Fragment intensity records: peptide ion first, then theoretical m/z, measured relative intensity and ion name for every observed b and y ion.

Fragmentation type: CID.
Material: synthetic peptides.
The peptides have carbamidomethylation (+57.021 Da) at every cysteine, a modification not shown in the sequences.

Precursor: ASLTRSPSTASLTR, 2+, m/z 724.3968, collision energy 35
m/z 272.1605 h 3 ann b3, m/z 276.1666 h 3 ann y2, m/z 373.2082 h 8 ann b4, m/z 389.2507 h 3 ann y3, m/z 400.7167 h 4 ann b8 2+, m/z 451.2405 h 3 ann b9 2+, m/z 460.2458 h 2 ann y9 2+, m/z 476.2827 h 10 ann y4, m/z 486.7591 h 4 ann b10 2+, m/z 529.3093 h 35 ann b5
m/z 530.2751 h 18 ann b11 2+, m/z 538.2964 h 7 ann y10 2+, m/z 547.3198 h 14 ann y5, m/z 586.8171 h 3 ann b12 2+, m/z 588.8202 h 14 ann y11 2+, m/z 616.3413 h 16 ann b6, m/z 637.3409 h 9 ann b13 2+, m/z 645.3622 h 7 ann y12 2+, m/z 648.3675 h 7 ann y6, m/z 688.8782 h 3 ann y13 2+
m/z 713.3940 h 1 ann b7, m/z 735.3995 h 5 ann y7, m/z 800.4261 h 7 ann b8, m/z 832.4523 h 99 ann y8, m/z 901.4738 h 20 ann b9, m/z 919.4843 h 100 ann y9, m/z 972.5109 h 18 ann b10, m/z 1059.5430 h 24 ann b11, m/z 1172.6270 h 17 ann b12, m/z 1273.6747 h 24 ann b13

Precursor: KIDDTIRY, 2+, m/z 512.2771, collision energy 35
m/z 242.1863 h 5 ann b2, m/z 338.1823 h 5 ann y2, m/z 357.2133 h 11 ann b3, m/z 421.7402 h 24 ann b7 2+, m/z 451.2664 h 6 ann y3, m/z 472.2402 h 21 ann b4, m/z 552.3140 h 42 ann y4, m/z 573.2878 h 2 ann b5, m/z 667.3409 h 29 ann y5, m/z 686.3719 h 3 ann b6
m/z 782.3679 h 100 ann y6, m/z 895.4520 h 66 ann y7

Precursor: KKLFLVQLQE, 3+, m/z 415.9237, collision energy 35
m/z 148.0604 h 20 ann y1, m/z 276.1190 h 2 ann y2, m/z 315.7205 h 1 ann b5 2+, m/z 365.2547 h 4 ann b6 2+, m/z 389.2031 h 2 ann y3, m/z 429.2840 h 16 ann b7 2+, m/z 485.8260 h 33 ann b8 2+, m/z 549.8553 h 100 ann b9 2+

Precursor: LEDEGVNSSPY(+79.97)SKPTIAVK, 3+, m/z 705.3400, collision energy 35
m/z 243.1339 h 5 ann b2, m/z 358.1609 h 4 ann b3, m/z 487.2035 h 4 ann b4, m/z 544.2249 h 1 ann b5, m/z 592.3098 h 16 ann y10 2+, m/z 628.4028 h 3 ann y6, m/z 635.8258 h 10 ann y11 2+, m/z 643.2933 h 5 ann b6, m/z 679.3418 h 5 ann y12 2+, m/z 736.3633 h 27 ann y13 2+
m/z 757.3363 h 1 ann b7, m/z 785.8975 h 6 ann y14 2+, m/z 814.4082 h 34 ann y15 2+, m/z 844.3683 h 2 ann b8, m/z 878.9295 h 9 ann y16 2+, m/z 899.4008 h 1 ann b16 2+, m/z 931.4003 h 1 ann b9, m/z 936.4430 h 100 ann y17 2+, m/z 1000.9642 h 7 ann y18 2+, m/z 1183.6123 h 2 ann y10

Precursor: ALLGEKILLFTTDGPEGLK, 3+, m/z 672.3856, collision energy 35
m/z 298.2125 h 5 ann b3, m/z 317.2183 h 7 ann y3, m/z 408.7085 h 7 ann y8 2+, m/z 419.7735 h 3 ann b8 2+, m/z 459.2324 h 23 ann y9 2+, m/z 476.3155 h 10 ann b9 2+, m/z 484.2766 h 10 ann b5, m/z 532.7666 h 18 ann y10 2+, m/z 543.3137 h 20 ann y5, m/z 549.8497 h 23 ann b10 2+
m/z 589.3086 h 10 ann y11 2+, m/z 600.3351 h 100 ann y6, m/z 612.3715 h 3 ann b6, m/z 645.8506 h 2 ann y12 2+, m/z 650.8974 h 18 ann b12 2+, m/z 708.4109 h 51 ann b13 2+, m/z 715.3621 h 62 ann y7, m/z 725.4556 h 7 ann b7, m/z 736.9216 h 5 ann b14 2+, m/z 766.4401 h 3 ann y14 2+
m/z 816.4098 h 41 ann y8, m/z 830.9614 h 3 ann y15 2+, m/z 838.5397 h 26 ann b8, m/z 859.4722 h 30 ann y16 2+, m/z 878.4800 h 3 ann b17 2+, m/z 916.0142 h 48 ann y17 2+, m/z 917.4575 h 52 ann y9, m/z 935.0220 h 36 ann b18 2+, m/z 951.6237 h 36 ann b9, m/z 1064.5259 h 11 ann y10
m/z 1098.6921 h 20 ann b10, m/z 1199.7399 h 3 ann b11

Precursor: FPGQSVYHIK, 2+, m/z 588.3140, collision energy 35
m/z 245.1284 h 6 ann b2, m/z 260.1969 h 6 ann y2, m/z 302.1499 h 3 ann b3, m/z 397.2558 h 8 ann y3, m/z 430.2085 h 10 ann b4, m/z 437.7427 h 2 ann y7 2+, m/z 458.7192 h 32 ann b8 2+, m/z 466.2534 h 16 ann y8 2+, m/z 514.7798 h 100 ann y9 2+, m/z 515.2612 h 54 ann b9 2+
m/z 517.2405 h 2 ann b5, m/z 560.3191 h 35 ann y4, m/z 616.3090 h 3 ann b6, m/z 659.3875 h 11 ann y5, m/z 746.4196 h 38 ann y6, m/z 779.3723 h 6 ann b7, m/z 874.4781 h 8 ann y7, m/z 916.4312 h 23 ann b8, m/z 931.4996 h 44 ann y8, m/z 1028.5524 h 7 ann y9
m/z 1029.5153 h 25 ann b9

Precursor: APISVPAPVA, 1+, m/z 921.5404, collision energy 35
m/z 286.1761 h 20 ann y3, m/z 357.2133 h 2 ann y4, m/z 454.2660 h 100 ann y5, m/z 468.2816 h 16 ann b5, m/z 553.3344 h 3 ann y6, m/z 565.3344 h 2 ann b6, m/z 636.3715 h 22 ann b7, m/z 640.3665 h 6 ann y7, m/z 733.4243 h 1 ann b8, m/z 832.4927 h 32 ann b9
m/z 850.5033 h 3 ann y9